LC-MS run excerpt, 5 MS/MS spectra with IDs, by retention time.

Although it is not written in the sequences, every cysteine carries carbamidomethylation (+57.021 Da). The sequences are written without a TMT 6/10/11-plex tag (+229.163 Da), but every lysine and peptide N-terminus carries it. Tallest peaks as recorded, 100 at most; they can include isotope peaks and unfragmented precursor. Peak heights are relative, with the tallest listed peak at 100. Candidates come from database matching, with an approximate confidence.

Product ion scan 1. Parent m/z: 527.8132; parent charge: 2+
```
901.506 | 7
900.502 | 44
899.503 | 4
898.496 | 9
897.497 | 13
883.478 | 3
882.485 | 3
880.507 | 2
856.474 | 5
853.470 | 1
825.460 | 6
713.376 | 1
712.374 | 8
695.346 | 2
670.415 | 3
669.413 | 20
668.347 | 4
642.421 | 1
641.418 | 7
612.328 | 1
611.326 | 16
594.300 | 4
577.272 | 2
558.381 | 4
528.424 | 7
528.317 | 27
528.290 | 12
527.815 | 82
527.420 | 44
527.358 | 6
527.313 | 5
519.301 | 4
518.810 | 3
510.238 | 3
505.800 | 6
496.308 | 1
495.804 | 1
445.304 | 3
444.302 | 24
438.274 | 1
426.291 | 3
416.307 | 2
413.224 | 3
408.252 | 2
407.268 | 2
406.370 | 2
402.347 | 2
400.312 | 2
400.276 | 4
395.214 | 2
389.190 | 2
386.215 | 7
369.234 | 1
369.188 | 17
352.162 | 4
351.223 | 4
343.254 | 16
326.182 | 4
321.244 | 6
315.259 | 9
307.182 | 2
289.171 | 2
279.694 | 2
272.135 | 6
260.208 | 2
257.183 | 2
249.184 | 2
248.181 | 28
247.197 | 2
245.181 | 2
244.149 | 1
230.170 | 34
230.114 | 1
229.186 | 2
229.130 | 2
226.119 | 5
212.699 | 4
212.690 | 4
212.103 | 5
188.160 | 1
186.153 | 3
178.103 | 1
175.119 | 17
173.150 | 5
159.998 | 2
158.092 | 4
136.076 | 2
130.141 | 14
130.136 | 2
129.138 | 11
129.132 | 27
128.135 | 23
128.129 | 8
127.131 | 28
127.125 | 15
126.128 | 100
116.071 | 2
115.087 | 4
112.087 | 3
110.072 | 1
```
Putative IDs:
#1 LTPQPNR: 98%
PTMs: only the fixed ones | Molecular formula: C43[13C]4H80N13[15N]O13 | Error: -1.5 ppm | Backbone bonds with an ion: 4 of 6 | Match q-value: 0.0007 | Observed mass: 1053.612 Da
Peak labels:
| m/z | ion |
|---|---|
| 112.087 | R-NH3 immonium |
| 126.128 | tag reporter |
| 127.125 | tag reporter |
| 127.131 | tag reporter |
| 128.129 | tag reporter |
| 128.135 | tag reporter |
| 129.132 | tag reporter |
| 129.138 | tag reporter |
| 130.136 | tag reporter |
| 130.141 | tag reporter |
| 158.092 | y1-NH3 |
| 175.119 | y1 |
| 230.170 | cleaved tag |
| 272.135 | y2-NH3 |
| 315.259 | a1 |
| 343.254 | b1 |
| 369.188 | y3-NH3 |
| 386.215 | y3 |
| 416.307 | a2 |
| 426.291 | b2-H2O |
| 444.302 | b2 |
| 445.304 | b2 isotope |
| 518.810 | p-H2O^2 |
| 519.301 | p-NH3^2 |
| 527.815 | p^2 |
| 528.317 | p^2 isotope |
| 594.300 | y5-NH3 |
| 611.326 | y5 |
| 612.328 | y5 isotope |
| 641.418 | a4 |
| 642.421 | a4 isotope |
| 669.413 | b4 |
| 670.415 | b4 isotope |
| 695.346 | y6-NH3 |
| 712.374 | y6 |
| 713.376 | y6 isotope |
| 880.507 | b6 |

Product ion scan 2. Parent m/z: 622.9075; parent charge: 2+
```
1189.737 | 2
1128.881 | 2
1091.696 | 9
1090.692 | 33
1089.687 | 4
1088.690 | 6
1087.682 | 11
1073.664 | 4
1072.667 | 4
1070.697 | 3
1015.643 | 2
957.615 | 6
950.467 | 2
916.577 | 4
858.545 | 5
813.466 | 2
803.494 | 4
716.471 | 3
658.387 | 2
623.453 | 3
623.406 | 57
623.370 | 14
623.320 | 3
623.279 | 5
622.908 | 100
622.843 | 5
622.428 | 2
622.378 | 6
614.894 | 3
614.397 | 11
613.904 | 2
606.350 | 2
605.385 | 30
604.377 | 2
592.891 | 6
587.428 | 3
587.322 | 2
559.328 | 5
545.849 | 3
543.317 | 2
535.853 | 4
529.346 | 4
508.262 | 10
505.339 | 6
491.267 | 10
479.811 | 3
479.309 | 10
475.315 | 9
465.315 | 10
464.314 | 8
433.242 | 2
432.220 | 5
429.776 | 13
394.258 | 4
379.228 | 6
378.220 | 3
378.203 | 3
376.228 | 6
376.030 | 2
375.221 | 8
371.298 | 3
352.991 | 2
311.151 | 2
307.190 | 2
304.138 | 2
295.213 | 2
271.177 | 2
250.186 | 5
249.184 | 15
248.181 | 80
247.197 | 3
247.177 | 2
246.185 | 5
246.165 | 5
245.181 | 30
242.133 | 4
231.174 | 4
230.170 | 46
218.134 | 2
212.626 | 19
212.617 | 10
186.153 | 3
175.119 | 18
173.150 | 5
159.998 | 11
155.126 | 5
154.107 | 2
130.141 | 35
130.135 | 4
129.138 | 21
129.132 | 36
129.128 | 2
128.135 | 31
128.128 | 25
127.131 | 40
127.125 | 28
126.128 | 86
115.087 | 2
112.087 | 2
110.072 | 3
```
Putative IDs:
#1 KEAAVLR: 99%
PTMs: only the fixed ones | Molecular formula: C50[13C]8H103N13[15N]2O14 | Error: -1.1 ppm | Backbone bonds with an ion: 5 of 6 | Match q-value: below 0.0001 | Observed mass: 1243.800 Da
Peak labels:
| m/z | ion |
|---|---|
| 112.087 | R-NH3 immonium |
| 126.128 | tag reporter |
| 127.125 | tag reporter |
| 127.131 | tag reporter |
| 128.128 | tag reporter |
| 128.135 | tag reporter |
| 129.128 | tag reporter |
| 129.132 | tag reporter |
| 129.138 | tag reporter |
| 130.135 | tag reporter |
| 130.141 | tag reporter |
| 175.119 | y1 |
| 230.170 | cleaved tag |
| 231.174 | cleaved tag isotope |
| 271.177 | y2-NH3 |
| 429.776 | b4^2 |
| 479.309 | b5^2 |
| 479.811 | b5^2 isotope |
| 529.346 | y5 |
| 535.853 | b6^2 |
| 587.428 | b1 |
| 613.904 | p-H2O^2 |
| 614.397 | p-NH3^2 |
| 614.894 | p-NH3^2 isotope |
| 622.908 | p^2 |
| 658.387 | y6 |
| 716.471 | b2 |
| 858.545 | b4 |
| 957.615 | b5 |
| 1070.697 | b6 |

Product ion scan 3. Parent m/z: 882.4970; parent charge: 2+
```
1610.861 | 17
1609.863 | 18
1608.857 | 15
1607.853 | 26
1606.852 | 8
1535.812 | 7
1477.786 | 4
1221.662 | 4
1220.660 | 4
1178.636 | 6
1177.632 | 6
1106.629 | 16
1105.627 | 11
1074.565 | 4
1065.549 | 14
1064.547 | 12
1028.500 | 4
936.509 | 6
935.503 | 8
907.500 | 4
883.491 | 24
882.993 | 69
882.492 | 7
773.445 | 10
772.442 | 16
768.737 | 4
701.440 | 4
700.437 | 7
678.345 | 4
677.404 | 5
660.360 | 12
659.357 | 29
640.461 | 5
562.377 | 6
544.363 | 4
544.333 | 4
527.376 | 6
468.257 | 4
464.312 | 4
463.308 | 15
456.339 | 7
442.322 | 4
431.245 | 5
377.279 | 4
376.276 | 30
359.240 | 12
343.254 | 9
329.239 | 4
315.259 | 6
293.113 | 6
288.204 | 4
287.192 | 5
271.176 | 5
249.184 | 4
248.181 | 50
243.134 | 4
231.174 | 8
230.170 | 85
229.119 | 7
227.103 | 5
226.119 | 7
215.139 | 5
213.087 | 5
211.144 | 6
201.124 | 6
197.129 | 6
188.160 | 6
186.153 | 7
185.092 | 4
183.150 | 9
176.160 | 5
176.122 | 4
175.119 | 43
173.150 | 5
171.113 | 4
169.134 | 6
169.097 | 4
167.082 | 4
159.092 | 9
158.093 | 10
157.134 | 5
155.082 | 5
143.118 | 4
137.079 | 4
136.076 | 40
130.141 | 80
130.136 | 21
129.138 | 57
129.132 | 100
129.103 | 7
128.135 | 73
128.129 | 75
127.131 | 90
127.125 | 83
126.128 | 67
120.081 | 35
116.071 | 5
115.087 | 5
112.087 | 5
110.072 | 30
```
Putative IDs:
#1 GGSLDLYELVEALR: 99%
PTMs: only the fixed ones | Molecular formula: C76[13C]4H131N18[15N]O25 | Error: +7.2 ppm | Backbone bonds with an ion: 11 of 13 | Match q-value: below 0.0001 | Observed mass: 1762.979 Da
Peak labels:
| m/z | ion |
|---|---|
| 112.087 | R-NH3 immonium |
| 126.128 | tag reporter |
| 127.125 | tag reporter |
| 127.131 | tag reporter |
| 128.129 | tag reporter |
| 128.135 | tag reporter |
| 129.132 | tag reporter |
| 129.138 | tag reporter |
| 130.136 | tag reporter |
| 130.141 | tag reporter |
| 136.076 | Y immonium |
| 137.079 | Y immonium isotope |
| 158.093 | y1-NH3 |
| 175.119 | y1 |
| 176.122 | y1 isotope |
| 230.170 | cleaved tag |
| 231.174 | cleaved tag isotope |
| 271.176 | y2-NH3 |
| 287.192 | b1 |
| 288.204 | y2 |
| 359.240 | y3 |
| 431.245 | b3 |
| 544.333 | b4 |
| 659.357 | b5 |
| 660.360 | b5 isotope |
| 700.437 | y6 |
| 701.440 | y6 isotope |
| 772.442 | b6 |
| 773.445 | b6 isotope |
| 882.492 | p^2 |
| 935.503 | b7 |
| 936.509 | b7 isotope |
| 1064.547 | b8 |
| 1065.549 | b8 isotope |
| 1105.627 | y9 |
| 1177.632 | b9 |
| 1178.636 | b9 isotope |
| 1220.660 | y10 |
| 1221.662 | y10 isotope |
| 1477.786 | y13 |

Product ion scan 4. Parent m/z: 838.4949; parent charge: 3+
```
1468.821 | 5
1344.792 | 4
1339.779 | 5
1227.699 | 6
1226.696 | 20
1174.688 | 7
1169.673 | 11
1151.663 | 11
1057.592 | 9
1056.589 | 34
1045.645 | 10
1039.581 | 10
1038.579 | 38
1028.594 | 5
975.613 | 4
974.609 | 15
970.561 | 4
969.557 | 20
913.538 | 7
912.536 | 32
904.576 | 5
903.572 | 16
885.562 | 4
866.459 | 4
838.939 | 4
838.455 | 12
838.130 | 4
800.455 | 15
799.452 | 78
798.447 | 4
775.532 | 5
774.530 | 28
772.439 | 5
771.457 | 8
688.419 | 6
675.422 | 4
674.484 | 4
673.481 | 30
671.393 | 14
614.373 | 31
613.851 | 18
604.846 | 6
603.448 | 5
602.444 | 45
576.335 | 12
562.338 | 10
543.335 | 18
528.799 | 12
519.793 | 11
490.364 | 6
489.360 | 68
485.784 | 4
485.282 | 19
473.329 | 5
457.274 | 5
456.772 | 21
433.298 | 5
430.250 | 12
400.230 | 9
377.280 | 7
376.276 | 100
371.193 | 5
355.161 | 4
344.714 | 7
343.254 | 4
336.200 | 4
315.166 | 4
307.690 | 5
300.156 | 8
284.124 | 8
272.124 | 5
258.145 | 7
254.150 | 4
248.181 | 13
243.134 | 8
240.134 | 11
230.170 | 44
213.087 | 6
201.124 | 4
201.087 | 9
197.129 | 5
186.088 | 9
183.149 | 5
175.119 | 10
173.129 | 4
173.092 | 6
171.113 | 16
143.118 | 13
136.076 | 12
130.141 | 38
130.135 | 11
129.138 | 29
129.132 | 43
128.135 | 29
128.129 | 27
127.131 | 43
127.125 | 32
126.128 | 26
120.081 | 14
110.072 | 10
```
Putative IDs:
#1 AEIAGQLGSIGLEAAETALIK: 99%
PTMs: only the fixed ones | Molecular formula: C106[13C]8H195N25[15N]2O35 | Error: +4.4 ppm | Backbone bonds with an ion: 19 of 20 | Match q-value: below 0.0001 | Observed mass: 2512.463 Da
Peak labels:
| m/z | ion |
|---|---|
| 126.128 | tag reporter |
| 127.125 | tag reporter |
| 127.131 | tag reporter |
| 128.129 | tag reporter |
| 128.135 | tag reporter |
| 129.132 | tag reporter |
| 129.138 | tag reporter |
| 130.135 | tag reporter |
| 130.141 | tag reporter |
| 143.118 | internal LG-CO |
| 171.113 | internal LG |
| 173.092 | internal TA |
| 173.129 | internal SI-CO |
| 186.088 | internal GQ |
| 201.087 | internal EA |
| 201.124 | internal SI |
| 230.170 | cleaved tag |
| 240.134 | internal LGS-H2O |
| 243.134 | internal EI |
| 258.145 | internal LGS |
| 272.124 | internal EAA |
| 300.156 | internal GLE |
| 315.166 | internal GSIG |
| 371.193 | internal EIAG |
| 376.276 | y1 |
| 377.280 | y1 isotope |
| 430.250 | b2 |
| 489.360 | y2 |
| 490.364 | y2 isotope |
| 543.335 | b3 |
| 602.444 | y3 |
| 603.448 | y3 isotope |
| 614.373 | b4 |
| 671.393 | b5 |
| 673.481 | y4 |
| 674.484 | y4 isotope |
| 771.457 | a6 |
| 774.530 | y5 |
| 775.532 | y5 isotope |
| 799.452 | b6 |
| 800.455 | b6 isotope |
| 885.562 | y6-H2O |
| 903.572 | y6 |
| 904.576 | y6 isotope |
| 912.536 | b7 |
| 913.538 | b7 isotope |
| 969.557 | b8 |
| 970.561 | b8 isotope |
| 974.609 | y7 |
| 975.613 | y7 isotope |
| 1028.594 | a9 |
| 1038.579 | b9-H2O |
| 1039.581 | b9-H2O isotope |
| 1045.645 | y8 |
| 1056.589 | b9 |
| 1057.592 | b9 isotope |
| 1151.663 | b10-H2O |
| 1169.673 | b10 |
| 1174.688 | y9 |
| 1226.696 | b11 |
| 1227.699 | b11 isotope |
| 1339.779 | b12 |
| 1344.792 | y11 |
| 1468.821 | b13 |

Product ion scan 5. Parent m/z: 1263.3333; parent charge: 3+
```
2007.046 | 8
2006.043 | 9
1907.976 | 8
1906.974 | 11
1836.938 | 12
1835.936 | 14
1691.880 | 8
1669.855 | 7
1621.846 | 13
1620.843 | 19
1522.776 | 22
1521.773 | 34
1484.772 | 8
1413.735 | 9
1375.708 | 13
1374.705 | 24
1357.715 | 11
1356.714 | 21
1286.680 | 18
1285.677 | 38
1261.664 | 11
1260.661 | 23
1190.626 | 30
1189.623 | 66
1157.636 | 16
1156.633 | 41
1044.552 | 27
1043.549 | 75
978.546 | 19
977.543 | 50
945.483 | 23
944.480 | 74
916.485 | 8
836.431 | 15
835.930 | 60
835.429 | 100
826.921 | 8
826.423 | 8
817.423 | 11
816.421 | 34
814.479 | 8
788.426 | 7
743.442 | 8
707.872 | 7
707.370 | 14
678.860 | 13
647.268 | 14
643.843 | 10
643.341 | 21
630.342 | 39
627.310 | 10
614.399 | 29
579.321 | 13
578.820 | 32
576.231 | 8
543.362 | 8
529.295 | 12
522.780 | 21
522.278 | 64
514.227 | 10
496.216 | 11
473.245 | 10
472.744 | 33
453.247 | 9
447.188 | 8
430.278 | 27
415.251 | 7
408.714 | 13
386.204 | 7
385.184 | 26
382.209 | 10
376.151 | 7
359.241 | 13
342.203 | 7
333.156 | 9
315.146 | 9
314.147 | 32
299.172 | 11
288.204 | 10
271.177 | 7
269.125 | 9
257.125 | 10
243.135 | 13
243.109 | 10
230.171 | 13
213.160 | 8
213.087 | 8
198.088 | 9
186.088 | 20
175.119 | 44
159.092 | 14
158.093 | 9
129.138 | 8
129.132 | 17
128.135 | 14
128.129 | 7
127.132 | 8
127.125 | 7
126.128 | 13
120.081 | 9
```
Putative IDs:
#1 ANNTWQVLEAGANAIVAGSAVFNAPDYAEAIAAIR: 99%
PTMs: only the fixed ones | Molecular formula: C166[13C]4H264N45[15N]O52 | Error: +6.6 ppm | Backbone bonds with an ion: 30 of 34 | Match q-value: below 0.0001 | Observed mass: 3786.978 Da
Peak labels:
| m/z | ion |
|---|---|
| 120.081 | F immonium |
| 126.128 | tag reporter |
| 127.125 | tag reporter |
| 127.132 | tag reporter |
| 128.129 | tag reporter |
| 128.135 | tag reporter |
| 129.132 | tag reporter |
| 129.138 | tag reporter |
| 158.093 | y1-NH3 |
| 159.092 | W immonium |
| 175.119 | y1 |
| 186.088 | internal AN |
| 213.087 | internal PD |
| 213.160 | internal VL |
| 230.171 | cleaved tag |
| 243.109 | internal GAN |
| 243.135 | internal LE |
| 257.125 | internal ANA |
| 271.177 | y2-NH3 |
| 288.204 | y2 |
| 299.172 | internal NAI |
| 314.147 | internal AGAN |
| 315.146 | internal WQ |
| 333.156 | internal FNA |
| 342.203 | internal VLE |
| 359.241 | y3 |
| 376.151 | internal PDY |
| 415.251 | b2 |
| 430.278 | y4 |
| 447.188 | internal APDY |
| 529.295 | b3 |
| 543.362 | y5 |
| 576.231 | internal PDYAE |
| 614.399 | y6 |
| 630.342 | b4 |
| 647.268 | internal PDYAEA |
| 743.442 | y7 |
| 788.426 | a5 |
| 814.479 | y8 |
| 816.421 | b5 |
| 817.423 | b5 isotope |
| 916.485 | a6 |
| 944.480 | b6 |
| 945.483 | b6 isotope |
| 977.543 | y9 |
| 978.546 | y9 isotope |
| 1043.549 | b7 |
| 1044.552 | b7 isotope |
| 1156.633 | b8 |
| 1157.636 | b8 isotope |
| 1189.623 | y11 |
| 1190.626 | y11 isotope |
| 1260.661 | y12 |
| 1261.664 | y12 isotope |
| 1285.677 | b9 |
| 1286.680 | b9 isotope |
| 1356.714 | b10 |
| 1357.715 | b10 isotope |
| 1374.705 | y13 |
| 1375.708 | y13 isotope |
| 1413.735 | b11 |
| 1484.772 | b12 |
| 1521.773 | y14 |
| 1522.776 | y14 isotope |
| 1620.843 | y15 |
| 1621.846 | y15 isotope |
| 1669.855 | b14 |
| 1691.880 | y16 |
| 1835.936 | y18 |
| 1836.938 | y18 isotope |
| 1906.974 | y19 |
| 1907.976 | y19 isotope |
| 2006.043 | y20 |
| 2007.046 | y20 isotope |

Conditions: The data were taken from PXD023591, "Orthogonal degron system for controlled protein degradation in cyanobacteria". The sample material stems from Synechococcus elongatus PCC 7942 = FACHB-805. Acetone precipitation, TFE-assisted reduction/alkylation, trypsin/LysC digestion, C18 StageTip cleanup, TMT labelling and pooling; nanoLC C18 125-min gradient on Q Exactive HF-X, top-15 HCD DDA. Sample details: strain: PCC 7942; method: TMT labelling, nanoLC-MS/MS Q Exactive HF-X, HCD DDA; mixed conditions: uninduced, 2 h induced, 4 h induced degron system (3 replicates each). Proteins were cut into peptides with trypsin.